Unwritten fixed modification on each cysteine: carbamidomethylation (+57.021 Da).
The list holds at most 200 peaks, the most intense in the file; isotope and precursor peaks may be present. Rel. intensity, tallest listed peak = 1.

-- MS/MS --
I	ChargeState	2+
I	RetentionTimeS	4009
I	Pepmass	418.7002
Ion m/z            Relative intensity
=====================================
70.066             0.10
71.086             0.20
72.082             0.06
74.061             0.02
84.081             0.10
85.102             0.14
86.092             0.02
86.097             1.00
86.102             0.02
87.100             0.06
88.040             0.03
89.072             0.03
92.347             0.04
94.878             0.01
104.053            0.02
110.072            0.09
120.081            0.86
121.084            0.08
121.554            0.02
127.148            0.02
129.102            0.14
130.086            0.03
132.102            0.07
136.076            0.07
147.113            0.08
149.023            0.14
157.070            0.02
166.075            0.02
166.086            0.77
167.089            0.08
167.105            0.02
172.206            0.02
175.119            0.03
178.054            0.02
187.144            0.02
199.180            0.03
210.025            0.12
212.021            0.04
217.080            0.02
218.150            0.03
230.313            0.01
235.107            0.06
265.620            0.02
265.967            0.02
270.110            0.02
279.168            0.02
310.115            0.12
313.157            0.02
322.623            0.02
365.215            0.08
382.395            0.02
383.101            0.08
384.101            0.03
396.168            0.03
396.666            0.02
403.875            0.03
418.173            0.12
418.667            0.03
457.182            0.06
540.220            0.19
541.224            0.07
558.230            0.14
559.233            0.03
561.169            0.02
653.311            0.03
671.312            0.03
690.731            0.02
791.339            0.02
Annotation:
ion	m/z
y1 +F	166.086
y2 +L	279.168
b3 +DGH	310.115
b4 +F	457.182
b5 +T	558.230
b6 +L	671.312
b5-H2O	540.220
a1	88.040
Imm-T	74.061
Imm-L/I	86.097
Imm-H	110.072
Imm-F	120.081
Imm-L/I isotope	87.100
Imm-F isotope	121.084
y1 isotope	167.089
b5-H2O isotope	541.224
b5 isotope	559.233
Likeliest peptide: DGHFTLF - probable, 85%; alternatively another sequence or form - unlikely, 15%
Modified residues: none
Molecular formula: C40H53N9O11
Precursor mass error: -0.7 ppm
Intensity explained: 61%
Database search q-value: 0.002
Protein's organism: Homo sapiens
Cleavage: one end was not made by the enzyme
Order not shown by the fragments: D1-H3

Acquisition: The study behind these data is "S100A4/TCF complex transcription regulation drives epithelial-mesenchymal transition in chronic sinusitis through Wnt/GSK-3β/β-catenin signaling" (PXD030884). The analysed material came from Homo sapiens. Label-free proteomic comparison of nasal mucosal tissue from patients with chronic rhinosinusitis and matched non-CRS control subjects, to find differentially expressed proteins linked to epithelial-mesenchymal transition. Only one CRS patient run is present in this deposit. Recorded for this sample: material: nasal mucosa tissue; clinical group: chronic rhinosinusitis. Enzyme used for proteolysis: trypsin. Precursors were fragmented using HCD; instrument: Q Exactive HF.